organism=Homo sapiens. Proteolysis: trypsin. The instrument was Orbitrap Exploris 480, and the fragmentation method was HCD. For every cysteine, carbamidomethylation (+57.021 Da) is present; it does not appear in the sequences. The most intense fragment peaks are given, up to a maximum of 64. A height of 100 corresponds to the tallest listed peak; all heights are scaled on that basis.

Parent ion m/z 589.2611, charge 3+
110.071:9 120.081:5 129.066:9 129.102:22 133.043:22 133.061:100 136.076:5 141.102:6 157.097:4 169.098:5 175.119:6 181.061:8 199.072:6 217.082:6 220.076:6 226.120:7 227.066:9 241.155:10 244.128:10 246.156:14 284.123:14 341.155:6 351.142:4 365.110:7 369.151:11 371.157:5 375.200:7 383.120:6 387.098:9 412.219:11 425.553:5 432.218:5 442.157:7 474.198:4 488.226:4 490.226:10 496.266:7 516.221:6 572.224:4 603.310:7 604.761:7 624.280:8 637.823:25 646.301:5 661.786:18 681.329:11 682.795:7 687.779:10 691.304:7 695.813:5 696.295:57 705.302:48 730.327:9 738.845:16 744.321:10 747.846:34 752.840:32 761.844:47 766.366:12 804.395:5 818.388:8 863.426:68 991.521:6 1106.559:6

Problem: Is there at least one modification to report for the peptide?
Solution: No.

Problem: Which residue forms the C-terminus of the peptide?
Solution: R, arginine.

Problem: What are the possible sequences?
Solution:
1) EDCSPADKPYIDEAR | high

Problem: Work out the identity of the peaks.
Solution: [(133.043, "immonium C(cam)"), (136.076, "immonium Y"), (175.119, "y1"), (217.082, "a2"), (227.066, "b2-H2O"), (246.156, "y2"), (284.123, "internal PAD"), (371.157, "internal SPAD"), (375.200, "y3"), (387.098, "b3-H2O"), (412.219, "internal PADK"), (432.218, "y7 2+"), (490.226, "y4"), (496.266, "y8 2+"), (603.310, "y5"), (637.823, "y11 2+"), (681.329, "y12 2+"), (687.779, "b12-NH3 2+"), (696.295, "b12 2+"), (752.840, "y13-NH3 2+"), (766.366, "y6"), (863.426, "y7"), (991.521, "y8"), (1106.559, "y9")]

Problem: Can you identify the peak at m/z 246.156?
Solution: m/z 246.156 = y2; the last 2 residues (AR), charge 1+.